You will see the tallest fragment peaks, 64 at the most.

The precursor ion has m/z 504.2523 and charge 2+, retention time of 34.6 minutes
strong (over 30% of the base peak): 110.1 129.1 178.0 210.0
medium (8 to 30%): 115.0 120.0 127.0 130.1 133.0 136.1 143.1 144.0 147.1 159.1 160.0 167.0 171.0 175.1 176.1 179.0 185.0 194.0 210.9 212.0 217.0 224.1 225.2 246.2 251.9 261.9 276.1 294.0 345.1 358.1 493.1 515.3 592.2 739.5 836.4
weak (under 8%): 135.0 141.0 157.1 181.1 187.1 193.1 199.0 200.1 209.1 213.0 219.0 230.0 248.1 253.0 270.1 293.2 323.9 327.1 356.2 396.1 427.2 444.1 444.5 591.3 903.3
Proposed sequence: NGPFVSC(+57.02)VK
How sure: 90%
Other possibilities: none found
Calculated monoisotopic mass: 1006.4906 Da
Precursor mass error: -0.5 ppm
Matched intensity: 19%
Bonds covered: 6 of 8
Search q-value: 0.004
Cleavage: one end was not made by the enzyme
Order not shown by the fragments: N1-G2, S6-C7
Fragment assignments: 120.0 (imm F) | 129.1 (y(1)-H2O) | 147.1 (y(1)) | 246.2 (y(2)) | 493.1 (y(4)) | 515.3 (b(5)) | 592.2 (y(5)) | 739.5 (y(6)) | 836.4 (y(7))

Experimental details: Proteins were subjected to digestion with trypsin. The fragments were produced by HCD. MS2 resolution: low (0.5 m/z tolerance).